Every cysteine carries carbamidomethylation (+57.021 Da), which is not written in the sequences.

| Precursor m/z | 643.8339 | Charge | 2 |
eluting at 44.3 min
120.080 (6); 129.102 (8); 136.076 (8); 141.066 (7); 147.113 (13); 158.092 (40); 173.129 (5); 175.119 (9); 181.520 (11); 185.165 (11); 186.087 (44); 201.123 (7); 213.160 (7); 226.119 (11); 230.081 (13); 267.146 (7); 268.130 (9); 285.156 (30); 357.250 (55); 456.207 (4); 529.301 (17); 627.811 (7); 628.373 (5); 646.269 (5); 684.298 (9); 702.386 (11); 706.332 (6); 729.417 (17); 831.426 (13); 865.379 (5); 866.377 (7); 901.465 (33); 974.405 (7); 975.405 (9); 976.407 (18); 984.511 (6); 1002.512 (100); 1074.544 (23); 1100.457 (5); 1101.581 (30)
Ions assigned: 129.102 y1-H2O, 147.113 y1, 158.092 a2, 173.129 internal VT-CO, 186.087 b2, 201.123 internal VT, 267.146 b3-H2O, 268.130 b3-NH3, 285.156 b3, 357.250 y3, 529.301 y5, 628.373 y6, 729.417 y7, 901.465 y9, 984.511 y10-H2O, 1002.512 y10, 1101.581 y11
Best hit: NAVTGDTVGDPLK 0.99
PTMs: none | Calculated mass: 1285.6514 Da | Bond coverage: 8 of 12 | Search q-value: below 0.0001 | Protein's organism: Toxoplasma gondii | Residues whose order the peaks leave open: N1-A2, G5-D6, G9-D10, P11-L12

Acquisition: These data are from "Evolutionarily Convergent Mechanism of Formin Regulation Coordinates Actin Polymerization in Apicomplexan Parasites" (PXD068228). Species: Toxoplasma gondii ME49. Digestion was done with trypsin. Analysis was carried out on Orbitrap Eclipse.